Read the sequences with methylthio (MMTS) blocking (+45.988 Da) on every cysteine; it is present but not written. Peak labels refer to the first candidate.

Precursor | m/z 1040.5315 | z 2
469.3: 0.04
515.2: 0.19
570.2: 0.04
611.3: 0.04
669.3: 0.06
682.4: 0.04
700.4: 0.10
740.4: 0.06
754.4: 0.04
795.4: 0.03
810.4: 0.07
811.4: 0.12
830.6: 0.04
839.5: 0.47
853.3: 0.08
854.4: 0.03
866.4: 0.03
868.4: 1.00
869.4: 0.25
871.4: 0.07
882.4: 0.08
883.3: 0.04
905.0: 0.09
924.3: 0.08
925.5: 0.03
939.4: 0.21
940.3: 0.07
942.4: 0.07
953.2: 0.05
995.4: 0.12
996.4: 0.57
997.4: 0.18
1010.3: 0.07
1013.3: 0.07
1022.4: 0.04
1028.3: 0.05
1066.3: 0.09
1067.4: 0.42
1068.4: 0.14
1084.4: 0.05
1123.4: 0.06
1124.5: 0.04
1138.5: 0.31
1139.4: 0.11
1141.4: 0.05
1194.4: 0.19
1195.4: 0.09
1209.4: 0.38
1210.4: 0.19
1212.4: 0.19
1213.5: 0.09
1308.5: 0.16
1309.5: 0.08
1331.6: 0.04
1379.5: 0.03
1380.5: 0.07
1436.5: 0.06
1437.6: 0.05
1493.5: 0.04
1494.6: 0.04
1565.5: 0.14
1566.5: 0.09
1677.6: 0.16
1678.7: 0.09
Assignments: {"515.2": "y5", "700.4": "y8", "839.5": "y21^2+", "853.3": "b10-H2O", "854.4": "b10-H2O isotope", "868.4": "y10", "869.4": "y10 isotope", "871.4": "b10", "905.0": "y22^2+", "924.3": "b11-H2O", "925.5": "b11-H2O isotope", "939.4": "y11", "940.3": "y11 isotope", "942.4": "b11", "995.4": "b12-H2O", "996.4": "y12", "997.4": "y12 isotope", "1013.3": "b12", "1066.3": "b13-H2O", "1067.4": "y13", "1068.4": "y13 isotope", "1084.4": "b13", "1123.4": "b14-H2O", "1124.5": "b14-H2O isotope", "1138.5": "y14", "1139.4": "y14 isotope", "1141.4": "b14", "1194.4": "b15-H2O", "1195.4": "b15-H2O isotope", "1209.4": "y15", "1210.4": "y15 isotope", "1212.4": "b15", "1213.5": "b15 isotope", "1308.5": "y16", "1379.5": "y17", "1380.5": "b17", "1436.5": "y18", "1493.5": "y19", "1565.5": "b20", "1566.5": "b20 isotope", "1677.6": "y21", "1678.7": "y21 isotope"}
Call: LASMPSGGAVAAAGAPAGGAPAAEK (0.99)
Modifications: none
Calculated monoisotopic mass: 2079.0419 Da
Error: +3.2 ppm
Explained intensity: 86%
Cleavages seen: 14 of 24
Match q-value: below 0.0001
Protein match: Large ribosomal subunit protein P2 (BEMITA_LOCUS4854, A0A9P0EZK1)
Precursor neutral mass: 2079.048 Da
Stretches of unproven order: L1-S3, P5-S6, P16-A17, G18-A20, P21-K25

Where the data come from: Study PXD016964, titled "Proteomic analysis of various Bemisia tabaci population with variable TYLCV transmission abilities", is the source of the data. Material from Bemisia tabaci was analysed. Adults ground in liquid nitrogen, TCA-acetone precipitation, urea solubilisation, DTT reduction, MMTS blocking, trypsin digestion, SPE desalting; nanoLC C18 on LTQ Orbitrap Velos, top-10 DDA, triplicate injections with blanks. Conditions of this sample: material: whole adult insects; medium: cotton seedlings. Digest: trypsin. Mass spectrometer: LTQ Orbitrap Velos. Fragment m/z values are accurate only to about 0.5.